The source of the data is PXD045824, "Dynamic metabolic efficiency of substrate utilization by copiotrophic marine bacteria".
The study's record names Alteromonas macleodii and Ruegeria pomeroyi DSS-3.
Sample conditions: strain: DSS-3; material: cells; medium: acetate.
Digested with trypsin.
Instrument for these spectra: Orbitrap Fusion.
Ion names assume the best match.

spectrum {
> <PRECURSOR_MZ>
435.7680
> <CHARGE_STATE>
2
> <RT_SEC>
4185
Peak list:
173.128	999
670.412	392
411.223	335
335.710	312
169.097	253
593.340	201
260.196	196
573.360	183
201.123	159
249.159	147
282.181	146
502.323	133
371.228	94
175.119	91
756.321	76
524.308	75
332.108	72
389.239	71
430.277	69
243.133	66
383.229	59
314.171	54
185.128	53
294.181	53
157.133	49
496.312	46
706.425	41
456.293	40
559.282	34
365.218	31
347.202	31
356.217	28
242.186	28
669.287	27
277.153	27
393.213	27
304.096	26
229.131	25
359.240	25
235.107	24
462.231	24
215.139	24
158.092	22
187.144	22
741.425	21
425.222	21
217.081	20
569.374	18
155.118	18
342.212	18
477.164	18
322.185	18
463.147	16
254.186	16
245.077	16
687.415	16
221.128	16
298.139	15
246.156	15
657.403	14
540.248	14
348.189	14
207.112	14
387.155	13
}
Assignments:
260.196: y2 +LK
389.239: y3 +E
502.323: y4 +I
573.360: y5 +A
670.412: y6 +P
335.710: y6^2+
201.123: b2 +TV
242.186: y2-18
371.228: y3-18
173.128: a2
157.133: int AI-28
169.097: int PA
185.128: int AI
215.139: int IE-28
243.133: int IE
282.181: int PAI
314.171: int AIE
356.217: int IEL
411.223: int PAIE
524.308: int PAIEL
Proposed peptide: TVPAIELK (very strong)
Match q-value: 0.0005 | From protein: Sugar ABC transporter, ATP-binding protein (SPO0378, Q5LXG3) | Location: 2-9 | Residues whose order the peaks leave open: T1-V2, L7-K8
Probably co-isolated: LSEDMFK, charge 2, m/z 435.21; its peaks: y2 294.181, y3 425.222, y4 540.248, y5 669.287, y6 756.321